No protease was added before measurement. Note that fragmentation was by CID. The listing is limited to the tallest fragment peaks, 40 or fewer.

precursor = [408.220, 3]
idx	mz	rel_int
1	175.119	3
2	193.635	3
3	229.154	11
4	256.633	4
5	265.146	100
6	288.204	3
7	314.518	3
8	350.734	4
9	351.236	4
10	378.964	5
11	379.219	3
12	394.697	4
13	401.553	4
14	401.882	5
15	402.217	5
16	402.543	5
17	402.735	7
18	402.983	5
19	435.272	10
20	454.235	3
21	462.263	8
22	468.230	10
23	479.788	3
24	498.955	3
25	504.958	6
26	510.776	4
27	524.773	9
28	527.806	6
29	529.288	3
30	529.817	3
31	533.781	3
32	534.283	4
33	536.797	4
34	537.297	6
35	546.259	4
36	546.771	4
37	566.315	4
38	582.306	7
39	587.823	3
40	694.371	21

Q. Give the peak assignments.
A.
| m/z | ion |
|---|---|
| 175.119 | y1 +R |
| 288.204 | y2 +L |
| 435.272 | y3 +F |
| 566.315 | y4 +M |
| 694.371 | y5 +Q |
| 533.781 | y8^2+ +RTD |
| 529.288 | b4 |
| 265.146 | b4^2+ |
| 394.697 | b6^2+ +QM |
| 468.230 | b7^2+ +F |
| 524.773 | b8^2+ +L |
| 256.633 | b4-17^2+ |
| 402.217 | prec-18^3+ |
| 402.543 | prec-17^3+ |

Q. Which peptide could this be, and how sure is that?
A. RRTDQMFLR
Probability: 0.99
Close rivals: none close

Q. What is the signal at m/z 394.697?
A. At m/z 394.697: b6^2+, corresponding to the first 6 residues (RRTDQM), charge 2+.

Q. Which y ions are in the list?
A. y1, y2, y3, y4, y5 and y8.